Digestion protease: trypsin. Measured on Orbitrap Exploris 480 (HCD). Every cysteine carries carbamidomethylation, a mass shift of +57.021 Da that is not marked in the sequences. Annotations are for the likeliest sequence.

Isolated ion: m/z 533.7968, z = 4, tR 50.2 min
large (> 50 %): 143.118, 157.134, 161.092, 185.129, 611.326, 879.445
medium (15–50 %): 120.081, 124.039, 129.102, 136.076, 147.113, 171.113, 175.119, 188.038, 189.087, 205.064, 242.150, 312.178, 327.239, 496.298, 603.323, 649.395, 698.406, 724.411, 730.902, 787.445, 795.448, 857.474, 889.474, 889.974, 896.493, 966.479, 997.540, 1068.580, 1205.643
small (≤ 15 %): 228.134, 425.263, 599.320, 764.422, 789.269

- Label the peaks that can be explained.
  175.119 y1 +R
312.178 y2 +H
425.263 y3 +I
496.298 y4 +A
611.326 y5 +D
724.411 y6 +I
795.448 y7 +A
896.493 y8 +T
997.540 y9 +T
1068.580 y10 +A
1205.643 y11 +H
603.323 y11++
730.902 y14++ +GVV
787.445 y15++ +I
889.474 y17++ +GM[Oxidation]
185.129 b2 +LA
242.150 b3 +G
857.474 y17-CH4SO++
157.134 a2
143.118 internal GI-CO
171.113 internal GI
205.064 internal GM[Oxidation]
228.134 internal GIG
889.974 y17++ M+1

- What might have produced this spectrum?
  LAGIGM[Oxidation]IGVVHATTAIDAIHR
Assignment confidence: near certain

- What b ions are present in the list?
  b2 and b3.

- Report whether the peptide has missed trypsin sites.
  There are none.

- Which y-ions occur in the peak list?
  y1, y2, y3, y4, y5, y6, y7, y8, y9, y10, y11, y14, y15 and y17.